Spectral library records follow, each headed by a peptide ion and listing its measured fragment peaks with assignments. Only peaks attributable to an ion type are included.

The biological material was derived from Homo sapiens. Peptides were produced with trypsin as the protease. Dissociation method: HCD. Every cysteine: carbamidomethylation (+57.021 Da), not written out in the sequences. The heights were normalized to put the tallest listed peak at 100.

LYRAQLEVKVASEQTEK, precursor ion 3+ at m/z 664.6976
mass:129.103, rel_int:74, label:y1-H2O
mass:130.087, rel_int:8, label:y1-NH3
mass:136.076, rel_int:7, label:imm Y
mass:147.113, rel_int:10, label:y1
mass:228.170, rel_int:11, label:VK internal
mass:243.134, rel_int:3, label:LE internal
mass:249.160, rel_int:5, label:a2
mass:258.145, rel_int:9, label:y2-H2O
mass:276.156, rel_int:5, label:y2
mass:327.239, rel_int:3, label:VKV internal
mass:345.141, rel_int:4, label:SEQ internal
mass:377.205, rel_int:13, label:y3
mass:433.255, rel_int:7, label:b3
mass:437.744, rel_int:3, label:b7++
mass:487.252, rel_int:6, label:y4-H2O
mass:488.236, rel_int:6, label:y4-NH3
mass:505.262, rel_int:9, label:y4
mass:510.273, rel_int:9, label:y9++
mass:559.807, rel_int:5, label:y10++
mass:591.854, rel_int:16, label:b10-H2O++
mass:600.860, rel_int:21, label:b10++
mass:604.359, rel_int:3, label:a5
mass:615.325, rel_int:3, label:b5-NH3
mass:632.352, rel_int:18, label:b5
mass:636.382, rel_int:4, label:b11++
mass:658.696, rel_int:3, label:precursor-H2O+++
mass:703.323, rel_int:3, label:y6-H2O
mass:717.443, rel_int:11, label:a6
mass:721.337, rel_int:25, label:y6
mass:745.440, rel_int:17, label:b6
mass:774.362, rel_int:6, label:y7-H2O
mass:792.374, rel_int:53, label:y7
mass:846.484, rel_int:15, label:a7
mass:857.453, rel_int:3, label:b7-NH3
mass:873.432, rel_int:6, label:y8-H2O
mass:874.479, rel_int:100, label:b7
mass:891.443, rel_int:57, label:y8
mass:945.553, rel_int:16, label:a8
mass:973.548, rel_int:63, label:b8
mass:1019.538, rel_int:12, label:y9
mass:1118.609, rel_int:4, label:y10
Estimated probability: 0.99

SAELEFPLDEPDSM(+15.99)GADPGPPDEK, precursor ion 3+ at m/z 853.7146
mass:120.082, rel_int:3, label:imm F
mass:131.082, rel_int:4, label:a2
mass:147.114, rel_int:4, label:y1
mass:159.078, rel_int:12, label:b2
mass:183.151, rel_int:4, label:PL-CO internal
mass:201.089, rel_int:3, label:AE internal
mass:211.146, rel_int:3, label:PL internal
mass:213.089, rel_int:4, label:PD internal
mass:243.136, rel_int:9, label:EL internal
mass:258.147, rel_int:5, label:y2-H2O
mass:270.111, rel_int:4, label:b3-H2O
mass:276.158, rel_int:7, label:y2
mass:288.121, rel_int:21, label:b3
mass:310.142, rel_int:3, label:PPD internal
mass:326.174, rel_int:12, label:PLD internal
mass:354.168, rel_int:3, label:ELE-H2O internal
mass:370.187, rel_int:9, label:y7++
mass:372.178, rel_int:3, label:ELE internal
mass:383.197, rel_int:4, label:b4-H2O
mass:401.207, rel_int:9, label:b4
mass:455.218, rel_int:11, label:PLDE internal
mass:464.218, rel_int:7, label:PGPPD internal
mass:473.243, rel_int:5, label:FPLD internal
mass:488.241, rel_int:5, label:y4
mass:512.239, rel_int:8, label:b5-H2O
mass:530.251, rel_int:13, label:b5
mass:567.282, rel_int:3, label:y5-H2O
mass:585.294, rel_int:27, label:y5
mass:593.261, rel_int:3, label:PGPPDE internal
mass:642.314, rel_int:8, label:y6
mass:659.308, rel_int:5, label:b6-H2O
mass:667.300, rel_int:6, label:PLDEPD internal
mass:677.320, rel_int:10, label:b6
mass:714.807, rel_int:16, label:y14++
mass:721.354, rel_int:4, label:y7-H2O
mass:739.368, rel_int:100, label:y7
mass:909.918, rel_int:4, label:y18-CH4SO++
mass:925.433, rel_int:3, label:y9
mass:932.904, rel_int:3, label:y18-H2O++
mass:941.913, rel_int:13, label:y18++
mass:982.455, rel_int:13, label:y10
mass:1015.451, rel_int:4, label:y19++
mass:1216.527, rel_int:4, label:y12
mass:1428.609, rel_int:7, label:y14
Estimated probability: 0.99